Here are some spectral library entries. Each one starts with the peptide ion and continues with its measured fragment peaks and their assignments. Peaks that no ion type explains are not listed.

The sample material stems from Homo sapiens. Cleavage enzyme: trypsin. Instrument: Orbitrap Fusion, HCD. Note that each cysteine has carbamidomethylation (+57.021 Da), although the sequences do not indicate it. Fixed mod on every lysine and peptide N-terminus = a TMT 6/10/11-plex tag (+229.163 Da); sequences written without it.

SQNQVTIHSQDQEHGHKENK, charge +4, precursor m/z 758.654
110.071 329 = immonium H
230.170 178 = cleaved tag
445.262 78 = b2
488.815 73 = y4^2
490.319 86 = y2
559.306 106 = b3
569.315 184 = b8^2
585.853 364 = y6^2
612.831 162 = b9^2
619.362 100 = y3
632.331 120 = y12^3
654.384 267 = y7^2
678.018 538 = y13^3
687.363 359 = b4
715.712 96 = y14^3
734.376 158 = b11^2
754.152 496 = precursor-H2O^4
754.401 910 = precursor-NH3^4
754.652 559 = precursor-NH3^4 M+1
773.928 67 = y9-H2O^2
774.424 127 = y9-NH3^2
782.933 207 = y9^2
786.431 254 = b5
798.400 72 = b12^2
840.447 256 = y10^2
862.924 159 = b13^2
869.471 228 = b6-H2O
887.479 449 = b6
895.964 182 = y11-NH3^2
904.476 250 = y11^2
931.454 112 = b14^2
938.986 96 = y12-H2O^2
947.993 999 = y12^2
972.566 70 = a7
982.550 166 = b7-H2O
1000.563 477 = b7
1016.522 577 = y13^2
1073.063 205 = y14^2
1123.586 205 = y15^2
1137.628 79 = b8
1170.703 82 = y6
Confidence: 0.99

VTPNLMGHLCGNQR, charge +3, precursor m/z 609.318
104.053 175 = immonium M
110.071 668 = immonium H
167.093 161 = internal-GH-CO
175.119 120 = y1
195.088 128 = internal-GH
212.103 96 = internal-PN
223.155 66 = internal-HL-CO
230.170 125 = cleaved tag
251.150 58 = internal-HL
286.151 29 = y2-NH3
301.244 53 = a1
303.178 29 = y2
308.172 50 = internal-GHL
325.186 33 = internal-PNL
326.129 34 = internal-MGH
329.239 137 = b1
412.276 31 = b2-H2O
430.286 462 = b2
442.712 294 = y7^2
471.223 145 = y8^2
474.242 200 = y4
536.743 66 = y9^2
540.298 206 = b8^2
596.841 61 = b9^2
603.313 50 = precursor-H2O^3
603.644 71 = precursor-NH3^3
613.387 70 = a4
617.246 73 = y5-NH3
634.273 957 = y5
641.383 999 = b4
676.854 36 = b10^2
698.833 86 = y12^2
726.472 239 = a5
730.330 37 = y6-NH3
747.358 959 = y6
754.467 616 = b5
857.513 56 = a6
884.417 230 = y7
885.508 293 = b6
924.413 48 = y8-NH3
941.438 716 = y8
942.530 588 = b7
1072.479 229 = y9
1185.564 28 = y10
1396.651 27 = y12
Confidence: 0.99

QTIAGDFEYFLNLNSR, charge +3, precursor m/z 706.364
102.055 81 = immonium E
120.081 892 = immonium F
136.076 665 = immonium Y
175.119 71 = y1
200.140 23 = internal-LN-CO
228.134 59 = internal-LN
230.170 48 = cleaved tag
233.165 52 = internal-FL-CO
244.093 90 = internal-AGD
245.125 24 = y2-NH3
249.123 27 = internal-FE-CO
261.160 25 = internal-FL
262.151 59 = y2
277.118 143 = internal-FE
283.144 92 = internal-YF-CO
311.139 49 = internal-YF
358.229 80 = b1
359.167 55 = y3-NH3
375.203 35 = internal-FLN
376.194 139 = y3
459.277 184 = b2
489.279 164 = y4
544.367 41 = a3
554.352 33 = b3-H2O
572.362 358 = b3
586.295 78 = y5-NH3
603.322 598 = y5
643.399 253 = b4
699.380 65 = y6-NH3
700.425 107 = b5
716.406 602 = y6
815.448 999 = b6
846.450 53 = y7-NH3
863.475 511 = y7
934.523 34 = a7
962.517 205 = b7
1009.512 34 = y8-NH3
1026.539 329 = y8
1063.564 57 = a8
1091.559 552 = b8
1137.573 20 = y9-H2O
1138.564 23 = y9-NH3
1155.582 79 = y9
1226.628 26 = a9
1254.624 116 = b9
Confidence: 0.99